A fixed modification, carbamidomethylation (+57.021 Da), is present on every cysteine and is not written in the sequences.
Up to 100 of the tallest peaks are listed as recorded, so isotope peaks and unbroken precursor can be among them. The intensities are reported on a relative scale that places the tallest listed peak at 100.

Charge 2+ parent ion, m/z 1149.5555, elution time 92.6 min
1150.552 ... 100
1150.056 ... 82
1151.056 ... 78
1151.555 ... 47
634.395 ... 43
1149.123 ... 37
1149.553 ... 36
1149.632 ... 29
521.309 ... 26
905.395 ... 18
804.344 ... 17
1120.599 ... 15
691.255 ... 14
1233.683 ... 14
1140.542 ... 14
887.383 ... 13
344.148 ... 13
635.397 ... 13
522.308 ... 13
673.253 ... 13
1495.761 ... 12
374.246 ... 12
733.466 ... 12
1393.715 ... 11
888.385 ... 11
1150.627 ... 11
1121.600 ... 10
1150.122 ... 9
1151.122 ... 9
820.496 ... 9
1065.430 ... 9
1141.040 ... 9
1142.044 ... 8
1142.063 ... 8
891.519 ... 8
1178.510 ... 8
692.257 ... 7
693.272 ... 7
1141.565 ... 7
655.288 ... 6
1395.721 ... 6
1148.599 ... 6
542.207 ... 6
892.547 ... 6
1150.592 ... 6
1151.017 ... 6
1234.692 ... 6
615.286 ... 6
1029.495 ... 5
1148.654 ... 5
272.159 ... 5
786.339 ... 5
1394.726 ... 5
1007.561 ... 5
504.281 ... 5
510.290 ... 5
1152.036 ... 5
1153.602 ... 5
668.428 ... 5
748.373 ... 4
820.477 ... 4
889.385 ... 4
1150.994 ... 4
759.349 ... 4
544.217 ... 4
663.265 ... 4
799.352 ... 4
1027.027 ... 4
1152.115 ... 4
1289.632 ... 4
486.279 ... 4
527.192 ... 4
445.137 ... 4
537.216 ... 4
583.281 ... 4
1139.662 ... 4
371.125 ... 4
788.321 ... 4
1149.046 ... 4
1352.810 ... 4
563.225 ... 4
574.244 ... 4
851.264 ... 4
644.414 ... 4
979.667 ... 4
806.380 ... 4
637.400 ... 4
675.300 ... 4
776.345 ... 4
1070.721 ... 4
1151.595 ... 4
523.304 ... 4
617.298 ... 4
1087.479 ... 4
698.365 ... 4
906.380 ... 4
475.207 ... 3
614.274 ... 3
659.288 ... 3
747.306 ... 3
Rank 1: VEDMSELTCLNDASVLFNLK (0.99)
Formula: C98H160N24O35S2 | Calculated monoisotopic mass: 2297.0919 Da | Precursor error: +2.0 ppm | Share of listed intensity explained: 55% | Cleavages seen: 12 of 19 | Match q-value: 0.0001
Ion assignments:
* 1150.55 = p²⁺ M+2
* 1150.06 = p²⁺ M+1
* 634.40 = y5
* 1149.55 = p²⁺
* 521.31 = y4
* 905.40 = b8
* 804.34 = b7
* 1120.60 = y10
* 691.26 = b6
* 1233.68 = y11
* 1140.54 = p-H2O²⁺
* 887.38 = b8-H2O
* 344.15 = b3
* 635.40 = y5 M+1
* 522.31 = y4 M+1
* 673.25 = b6-H2O
* 374.25 = y3
* 733.47 = y6
* 1393.72 = y12
* 888.39 = b8-H2O M+1
* 1121.60 = y10 M+1
* 820.50 = y7
* 1065.43 = b9
* 1141.04 = p-H2O²⁺ M+1
* 891.52 = y8
* 1178.51 = b10
* 692.26 = b6 M+1
* 1395.72 = y12 M+2
* 1234.69 = y11 M+1
* 786.34 = b7-H2O
* 1394.73 = y12 M+1
* 504.28 = y4-NH3
* 889.39 = b8-H2O M+2
* 544.22 = b5-H2O
* 663.27 = a6

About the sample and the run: Organism of origin: Adineta vaga. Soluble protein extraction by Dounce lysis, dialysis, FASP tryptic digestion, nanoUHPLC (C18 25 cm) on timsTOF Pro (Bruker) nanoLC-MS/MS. The proteins had been digested by trypsin. Instrument for these spectra: timsTOF Pro.